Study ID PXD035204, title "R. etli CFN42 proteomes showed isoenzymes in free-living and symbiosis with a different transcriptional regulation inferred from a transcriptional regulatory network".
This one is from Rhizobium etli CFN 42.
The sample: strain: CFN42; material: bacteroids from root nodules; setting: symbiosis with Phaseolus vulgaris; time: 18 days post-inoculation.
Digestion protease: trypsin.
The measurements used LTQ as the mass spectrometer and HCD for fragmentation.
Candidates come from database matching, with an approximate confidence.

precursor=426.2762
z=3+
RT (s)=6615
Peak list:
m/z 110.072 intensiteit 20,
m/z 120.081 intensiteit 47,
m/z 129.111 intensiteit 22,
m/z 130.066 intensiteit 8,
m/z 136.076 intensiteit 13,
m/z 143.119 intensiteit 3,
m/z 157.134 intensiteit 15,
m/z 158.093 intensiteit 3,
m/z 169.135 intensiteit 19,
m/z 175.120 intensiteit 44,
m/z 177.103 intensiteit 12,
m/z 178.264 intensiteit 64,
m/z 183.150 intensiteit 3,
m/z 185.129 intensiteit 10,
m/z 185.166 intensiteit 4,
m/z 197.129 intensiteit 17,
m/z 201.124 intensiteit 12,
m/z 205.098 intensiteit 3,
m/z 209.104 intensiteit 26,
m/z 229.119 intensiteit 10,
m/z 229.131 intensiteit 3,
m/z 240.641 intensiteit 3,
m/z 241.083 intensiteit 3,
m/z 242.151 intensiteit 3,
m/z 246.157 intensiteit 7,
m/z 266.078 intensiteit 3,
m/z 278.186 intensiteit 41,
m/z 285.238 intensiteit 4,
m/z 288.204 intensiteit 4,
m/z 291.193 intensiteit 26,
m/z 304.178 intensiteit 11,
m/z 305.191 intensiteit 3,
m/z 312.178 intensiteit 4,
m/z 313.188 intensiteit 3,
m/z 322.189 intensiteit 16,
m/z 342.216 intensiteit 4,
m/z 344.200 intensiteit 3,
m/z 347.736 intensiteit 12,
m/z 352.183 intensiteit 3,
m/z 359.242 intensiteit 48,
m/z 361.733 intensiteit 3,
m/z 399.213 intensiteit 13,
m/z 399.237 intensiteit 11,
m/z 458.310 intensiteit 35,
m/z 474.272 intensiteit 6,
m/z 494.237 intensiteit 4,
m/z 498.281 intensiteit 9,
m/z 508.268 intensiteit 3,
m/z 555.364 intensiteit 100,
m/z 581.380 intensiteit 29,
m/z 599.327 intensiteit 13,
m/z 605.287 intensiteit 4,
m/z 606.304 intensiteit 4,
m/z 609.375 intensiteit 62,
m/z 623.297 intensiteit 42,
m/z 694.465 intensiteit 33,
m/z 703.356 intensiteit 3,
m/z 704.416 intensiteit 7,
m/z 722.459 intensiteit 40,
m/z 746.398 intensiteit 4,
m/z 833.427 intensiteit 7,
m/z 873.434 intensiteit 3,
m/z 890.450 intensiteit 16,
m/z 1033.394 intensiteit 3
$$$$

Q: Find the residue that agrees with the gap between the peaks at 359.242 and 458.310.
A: Difference 99.068, in line with valine (V) (residue mass 99.068).

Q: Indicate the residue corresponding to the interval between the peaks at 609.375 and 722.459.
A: Between the peaks lies a gap of 113.084, matching leucine or isoleucine (L/I), for which the residue mass is 113.084.

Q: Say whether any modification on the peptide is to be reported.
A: No modification to report.

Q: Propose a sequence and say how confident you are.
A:
- LERPLLPVLAR, almost certain

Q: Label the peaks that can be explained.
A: internal LA-CO at 157.13, y1-NH3 at 158.09, internal PV-CO at 169.14, y1 at 175.12, internal LA at 185.13, internal PV at 197.13, y2-NH3 at 229.13, y2 at 246.16, y5++ at 278.19, b5++ at 305.19, y3-NH3 at 342.22, y3 at 359.24, b6++ at 361.73, b3 at 399.24, y4 at 458.31, y5 at 555.36, a5 at 581.38, b5 at 609.38, a6 at 694.47, b6 at 722.46

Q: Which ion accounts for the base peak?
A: m/z 555.364 is due to y5, that is, the last 5 residues (PVLAR), charge 1+.

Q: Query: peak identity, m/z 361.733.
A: The peak at m/z 361.733 is b6++: the first 6 residues (LERPLL), charge 2+.

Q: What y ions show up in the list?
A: y1, y2, y3, y4 and y5.

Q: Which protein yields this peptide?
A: DNA polymerase I (polA, Q2KDW0), residues 593 to 603.